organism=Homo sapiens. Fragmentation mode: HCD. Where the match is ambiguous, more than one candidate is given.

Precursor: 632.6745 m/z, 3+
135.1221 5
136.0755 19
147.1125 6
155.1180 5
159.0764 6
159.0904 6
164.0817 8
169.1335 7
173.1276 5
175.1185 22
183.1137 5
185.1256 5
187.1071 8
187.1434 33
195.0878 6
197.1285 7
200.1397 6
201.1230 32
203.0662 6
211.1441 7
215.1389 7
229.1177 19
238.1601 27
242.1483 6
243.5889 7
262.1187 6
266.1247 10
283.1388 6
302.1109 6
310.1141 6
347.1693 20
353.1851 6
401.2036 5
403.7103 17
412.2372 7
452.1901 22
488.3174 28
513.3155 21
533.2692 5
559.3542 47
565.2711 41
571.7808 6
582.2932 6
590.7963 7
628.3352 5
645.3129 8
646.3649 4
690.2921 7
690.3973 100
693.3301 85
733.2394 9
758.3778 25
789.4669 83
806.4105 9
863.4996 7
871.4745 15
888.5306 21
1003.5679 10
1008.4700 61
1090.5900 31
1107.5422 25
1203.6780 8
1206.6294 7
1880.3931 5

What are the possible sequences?
HQDALQISDVVMASLLR (confidence 99%)

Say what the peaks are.
* 175.1185 = y1
* 488.3174 = y4
* 559.3542 = y5
* 690.3973 = y6
* 789.4669 = y7
* 888.5306 = y8
* 1003.5679 = y9
* 1090.5900 = y10
* 1203.6780 = y11
* 266.1247 = b2
* 452.1901 = b4
* 565.2711 = b5
* 283.1388 = b5²⁺
* 693.3301 = b6
* 347.1693 = b6²⁺
* 806.4105 = b7
* 403.7103 = b7²⁺
* 1008.4700 = b9
* 1107.5422 = b10
* 159.0764 = int. AS
* 173.1276 = int. IS-CO
* 183.1137 = int. IS-H2O
* 201.1230 = int. IS
* 203.0662 = int. SD
* 242.1483 = int. LQ
* 401.2036 = int. SDVV

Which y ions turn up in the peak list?
y1, y4, y5, y6, y7, y8, y9, y10 and y11.

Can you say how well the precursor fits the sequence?
From the calculated m/z, 632.6718, an error of +4.3 ppm follows.